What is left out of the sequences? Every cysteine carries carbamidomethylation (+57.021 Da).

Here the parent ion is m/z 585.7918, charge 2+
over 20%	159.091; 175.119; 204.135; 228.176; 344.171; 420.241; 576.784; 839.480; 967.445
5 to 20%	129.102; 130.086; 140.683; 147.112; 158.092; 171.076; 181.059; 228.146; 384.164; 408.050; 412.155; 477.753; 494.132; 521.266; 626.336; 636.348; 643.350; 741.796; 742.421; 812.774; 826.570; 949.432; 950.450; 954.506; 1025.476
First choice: ESDPVRGPEGK
Chance of being right: 99%
Calculated mass: 1169.5677 Da | Mass error: +1.2 ppm | Share of listed intensity explained: 58% | Cleavages seen: 7 of 10 | Species: Equus caballus | Observed mass: 1169.569 Da | Stretches of unproven order: R6-E9
Interpreted peaks: 420.241: y8++, 576.784: p-H2O++, 839.480: y8, 204.135: y2, 967.445: b9, 129.102: y1-H2O, 636.348: PVRGPE internal, 954.506: y9, 521.266: y10++, 949.432: b9-H2O, 477.753: y9++, 147.112: y1, 643.350: y6, 742.421: y7, 130.086: y1-NH3, 626.336: y6-NH3

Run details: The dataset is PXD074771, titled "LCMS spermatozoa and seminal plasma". The sample under study is from Equus caballus. Sample details: material: spermatozoa (semen pellet). The enzyme used for digestion was trypsin. Measured on Q Exactive HF (HCD).